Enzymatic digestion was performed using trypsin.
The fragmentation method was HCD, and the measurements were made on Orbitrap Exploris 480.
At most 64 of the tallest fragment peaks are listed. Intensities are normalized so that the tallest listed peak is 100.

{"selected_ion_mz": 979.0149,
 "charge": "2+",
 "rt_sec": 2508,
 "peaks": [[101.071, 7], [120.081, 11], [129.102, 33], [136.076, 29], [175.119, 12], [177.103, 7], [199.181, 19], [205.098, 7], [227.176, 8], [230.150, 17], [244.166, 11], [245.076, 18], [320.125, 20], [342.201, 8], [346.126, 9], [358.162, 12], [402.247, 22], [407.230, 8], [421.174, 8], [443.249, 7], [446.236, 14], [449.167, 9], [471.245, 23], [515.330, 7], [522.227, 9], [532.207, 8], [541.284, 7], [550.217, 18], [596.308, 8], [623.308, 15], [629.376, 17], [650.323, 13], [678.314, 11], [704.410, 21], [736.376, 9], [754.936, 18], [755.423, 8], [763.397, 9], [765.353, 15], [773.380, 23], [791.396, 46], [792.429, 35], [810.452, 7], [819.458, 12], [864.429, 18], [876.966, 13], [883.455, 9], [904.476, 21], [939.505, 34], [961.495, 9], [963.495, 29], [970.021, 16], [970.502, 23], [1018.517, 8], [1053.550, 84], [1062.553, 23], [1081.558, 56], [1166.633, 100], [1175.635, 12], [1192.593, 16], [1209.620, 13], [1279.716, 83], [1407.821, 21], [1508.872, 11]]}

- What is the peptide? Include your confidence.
  GFDETKLLNFYNIGGIR, 99%

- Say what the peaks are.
  1166.633	y10
1053.550	y9
1279.716	y11
791.396	b7
792.429	y7
939.505	y8
136.076	Imm-Y
970.502	parent-NH3 2+
773.380	b7-H2O
402.247	y4
704.410	y12 2+
904.476	b8
1407.821	y12
320.125	b3
199.181	internal LL-CO
550.217	b5
245.076	internal DE
754.936	y13 2+
629.376	y6
230.150	internal TK
970.021	parent-H2O 2+
876.966	y15 2+
819.458	y14 2+
175.119	y1
678.314	b6
1508.872	y13
120.081	Imm-F
449.167	b4
883.455	b16-NH3 2+
346.126	internal DET
763.397	a7
532.207	b5-H2O
1018.517	b9
227.176	internal LL
421.174	a4
515.330	y5
810.452	y14-H2O 2+
205.098	b2
177.103	a2

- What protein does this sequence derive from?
  DUF4177 domain-containing protein (Celly_1987, F0RDP8, Cellulophaga lytica), residues 77 to 93.

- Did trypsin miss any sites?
  1 missed: after K6.

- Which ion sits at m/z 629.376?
  The ion y6 gives the peak at m/z 629.376; it corresponds to the last 6 residues (NIGGIR), charge 1+.

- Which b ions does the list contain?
  b2, b3, b4, b5, b6, b7, b8 and b9.